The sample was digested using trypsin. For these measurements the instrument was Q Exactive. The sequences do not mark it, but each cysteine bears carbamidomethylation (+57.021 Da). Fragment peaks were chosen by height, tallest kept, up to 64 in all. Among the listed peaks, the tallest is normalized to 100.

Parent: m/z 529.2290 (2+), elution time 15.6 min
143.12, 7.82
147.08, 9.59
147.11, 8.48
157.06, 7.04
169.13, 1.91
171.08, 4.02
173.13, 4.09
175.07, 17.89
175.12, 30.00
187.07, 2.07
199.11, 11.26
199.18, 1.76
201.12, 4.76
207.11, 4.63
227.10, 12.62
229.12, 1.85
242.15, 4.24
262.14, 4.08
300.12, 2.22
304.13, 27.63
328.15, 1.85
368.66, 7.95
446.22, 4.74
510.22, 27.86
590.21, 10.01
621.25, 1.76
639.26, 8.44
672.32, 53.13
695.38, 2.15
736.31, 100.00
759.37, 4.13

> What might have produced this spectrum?
  SSFPETM[+15.9949]N[+0.9840]K (very high, 99%)

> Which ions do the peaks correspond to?
736.31  y6
672.32  y6-CH4SO
510.22  y4
304.13  b3-H2O
175.07  b2
227.10  internal PE
199.11  internal PE-CO
590.21  internal PETM[+15.9949]N[+0.9840]
147.08  a2
147.11  y1
639.26  y5
368.66  y6²⁺
157.06  b2-H2O
446.22  y4-CH4SO
262.14  y2
328.15  internal PET
621.25  y5-H2O

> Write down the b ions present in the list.
b2.